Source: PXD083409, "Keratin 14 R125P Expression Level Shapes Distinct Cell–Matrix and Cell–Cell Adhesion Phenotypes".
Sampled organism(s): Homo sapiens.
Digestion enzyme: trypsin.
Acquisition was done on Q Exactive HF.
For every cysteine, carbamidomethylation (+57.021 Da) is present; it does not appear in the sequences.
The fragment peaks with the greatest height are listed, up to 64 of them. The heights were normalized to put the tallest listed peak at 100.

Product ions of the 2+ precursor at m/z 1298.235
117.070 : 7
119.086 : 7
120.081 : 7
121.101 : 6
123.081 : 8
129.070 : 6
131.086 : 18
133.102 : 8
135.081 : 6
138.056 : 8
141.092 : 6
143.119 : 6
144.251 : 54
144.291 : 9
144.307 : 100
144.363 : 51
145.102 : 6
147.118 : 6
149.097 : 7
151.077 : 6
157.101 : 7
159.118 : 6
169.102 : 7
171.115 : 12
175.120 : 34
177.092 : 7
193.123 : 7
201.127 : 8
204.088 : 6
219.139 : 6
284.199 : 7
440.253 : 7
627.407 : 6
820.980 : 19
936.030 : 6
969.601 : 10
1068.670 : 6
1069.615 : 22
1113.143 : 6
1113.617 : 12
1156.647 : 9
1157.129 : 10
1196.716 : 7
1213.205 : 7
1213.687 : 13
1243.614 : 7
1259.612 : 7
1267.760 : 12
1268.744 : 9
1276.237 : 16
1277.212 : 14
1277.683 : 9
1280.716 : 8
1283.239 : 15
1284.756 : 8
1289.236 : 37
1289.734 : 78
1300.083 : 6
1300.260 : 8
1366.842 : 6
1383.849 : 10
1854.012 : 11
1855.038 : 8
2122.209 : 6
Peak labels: a2 = 143.119, b2 = 171.115, y1 = 175.120, b3 = 284.199, b5-H2O = 440.253, y5-NH3 = 627.407, y15(2+) = 820.980, y17(2+) = 936.030, y9-NH3 = 969.601, y10-NH3 = 1068.670, y20(2+) = 1069.615, y21(2+) = 1113.143, y22(2+) = 1156.647, y11-NH3 = 1196.716, y23(2+) = 1213.205, y12-NH3 = 1267.760, parent-H2O(2+) = 1289.236, parent-NH3(2+) = 1289.734, y13-NH3 = 1366.842, y13 = 1383.849, y17-NH3 = 1854.012
Peptide candidates:
1) AVLSSPAVTEQEVAQVASAILSLRR [0.90]
Modified residues: none
Matched intensity: 37%
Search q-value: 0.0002
Organism: Homo sapiens
Measured neutral mass: 2594.455 Da